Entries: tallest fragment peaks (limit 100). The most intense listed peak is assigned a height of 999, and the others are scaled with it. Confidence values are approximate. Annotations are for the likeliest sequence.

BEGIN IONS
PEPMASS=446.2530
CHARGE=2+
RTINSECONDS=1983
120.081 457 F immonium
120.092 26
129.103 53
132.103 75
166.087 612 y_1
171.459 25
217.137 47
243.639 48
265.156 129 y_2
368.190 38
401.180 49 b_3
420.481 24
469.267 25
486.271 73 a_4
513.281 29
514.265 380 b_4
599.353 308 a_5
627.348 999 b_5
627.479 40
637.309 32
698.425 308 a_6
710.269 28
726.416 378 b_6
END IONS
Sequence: DREIIVF
Estimated probability: 95%
Modifications: none | Calculated mass: 890.4862 Da | Error: +5.9 ppm | Bonds covered: 4 of 6 | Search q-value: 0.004 | Source protein: NADPH-dependent 2,4-dienoyl-CoA reductase, sulfur reductase (SAMN02745219_03268, A0A1M6LXL7) | Residues: 520-526 | Observed mass: 890.491 Da | Cleavage: one end was not made by the enzyme | Residues the ladder does not order: D1-E3

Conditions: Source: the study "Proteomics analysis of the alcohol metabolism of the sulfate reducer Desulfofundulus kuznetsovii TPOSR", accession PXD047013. The sample was sourced from Desulfofundulus sp. TPOSR. Experimental condition: strain: TPOSR (DSM 110707); genome: GCF_011393055.1; material: cells; time: mid-exponential phase. The enzyme used for digestion was trypsin. The instrument in this experiment was Orbitrap Exploris 480; ions were fragmented by HCD.